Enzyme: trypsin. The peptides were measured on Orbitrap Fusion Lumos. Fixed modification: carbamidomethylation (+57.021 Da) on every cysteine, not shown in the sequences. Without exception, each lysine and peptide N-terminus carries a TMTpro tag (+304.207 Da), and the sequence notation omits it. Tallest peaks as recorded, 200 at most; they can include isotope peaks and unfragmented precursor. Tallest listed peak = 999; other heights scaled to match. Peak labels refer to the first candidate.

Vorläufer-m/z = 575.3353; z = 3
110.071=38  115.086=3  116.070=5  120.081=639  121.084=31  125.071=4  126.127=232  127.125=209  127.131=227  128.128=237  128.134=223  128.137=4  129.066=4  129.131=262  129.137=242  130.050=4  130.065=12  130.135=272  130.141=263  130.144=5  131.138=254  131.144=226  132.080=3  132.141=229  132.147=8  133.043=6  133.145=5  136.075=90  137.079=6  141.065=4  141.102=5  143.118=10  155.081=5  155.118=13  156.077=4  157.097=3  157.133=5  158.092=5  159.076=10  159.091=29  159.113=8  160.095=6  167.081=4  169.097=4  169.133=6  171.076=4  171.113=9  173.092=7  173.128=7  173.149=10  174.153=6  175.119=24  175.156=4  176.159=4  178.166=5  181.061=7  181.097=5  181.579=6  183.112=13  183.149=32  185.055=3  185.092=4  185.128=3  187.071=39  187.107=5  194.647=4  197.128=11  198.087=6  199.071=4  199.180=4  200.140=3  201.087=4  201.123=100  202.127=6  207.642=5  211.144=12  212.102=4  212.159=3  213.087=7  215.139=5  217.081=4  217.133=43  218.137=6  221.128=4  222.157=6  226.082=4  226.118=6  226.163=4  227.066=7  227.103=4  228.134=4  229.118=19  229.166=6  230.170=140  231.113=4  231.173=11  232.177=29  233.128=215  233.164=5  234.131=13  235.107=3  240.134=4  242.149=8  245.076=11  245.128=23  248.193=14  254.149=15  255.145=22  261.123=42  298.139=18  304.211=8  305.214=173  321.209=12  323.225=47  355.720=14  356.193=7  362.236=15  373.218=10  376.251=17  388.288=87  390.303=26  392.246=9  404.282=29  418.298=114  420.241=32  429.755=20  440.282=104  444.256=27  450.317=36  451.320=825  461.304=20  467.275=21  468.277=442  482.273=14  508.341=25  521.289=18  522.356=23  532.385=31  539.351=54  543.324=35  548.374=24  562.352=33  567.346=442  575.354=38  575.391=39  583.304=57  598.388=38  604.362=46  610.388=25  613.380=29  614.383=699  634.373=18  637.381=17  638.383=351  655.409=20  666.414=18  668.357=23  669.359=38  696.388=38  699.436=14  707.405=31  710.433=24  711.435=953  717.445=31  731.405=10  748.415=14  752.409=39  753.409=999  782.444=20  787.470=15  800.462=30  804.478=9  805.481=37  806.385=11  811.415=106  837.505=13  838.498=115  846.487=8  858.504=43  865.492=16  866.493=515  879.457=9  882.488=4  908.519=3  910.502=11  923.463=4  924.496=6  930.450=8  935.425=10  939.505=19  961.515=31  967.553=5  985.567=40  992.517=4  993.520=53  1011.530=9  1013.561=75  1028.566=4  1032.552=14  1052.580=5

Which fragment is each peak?
451.32 [y1], 226.16 [y1 2+], 614.38 [y2], 711.44 [y3], 858.50 [y4], 429.76 [y4 2+], 468.28 [b1], 567.35 [b2], 638.38 [b3], 753.41 [b4], 866.49 [b5], 1013.56 [b6], 440.28 [a1], 539.35 [a2], 610.39 [a3], 838.50 [a5], 985.57 [a6], 143.12 [internal VA-CO], 159.08 [internal AN[Deamidated]-CO], 171.11 [internal VA], 187.07 [internal AN[Deamidated]], 201.12 [internal N[Deamidated]L-CO], 217.13 [internal FP-CO], 229.12 [internal N[Deamidated]L], 233.13 [internal PY-CO], 245.13 [internal FP], 261.12 [internal PY], 120.08 [imm. F], 136.08 [imm. Y], 305.21 [intact tag], 126.13 [reporter ion], 127.13 [reporter ion], 127.13 [reporter ion], 128.13 [reporter ion], 128.13 [reporter ion], 128.14 [reporter ion], 129.13 [reporter ion], 129.14 [reporter ion], 130.14 [reporter ion], 130.14 [reporter ion], 130.14 [reporter ion], 131.14 [reporter ion], 131.14 [reporter ion], 132.14 [reporter ion], 132.15 [reporter ion], 133.15 [reporter ion], 121.08 [imm. F iso1], 137.08 [imm. Y iso1], 202.13 [internal N[Deamidated]L-CO iso1], 218.14 [internal FP-CO iso1], 234.13 [internal PY-CO iso1]

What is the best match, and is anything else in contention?
YVAN[Deamidated]LFPYK
Confidence in the match: 99%

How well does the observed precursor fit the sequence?
By calculation the m/z is 575.3353, which means an error of -0.1 ppm.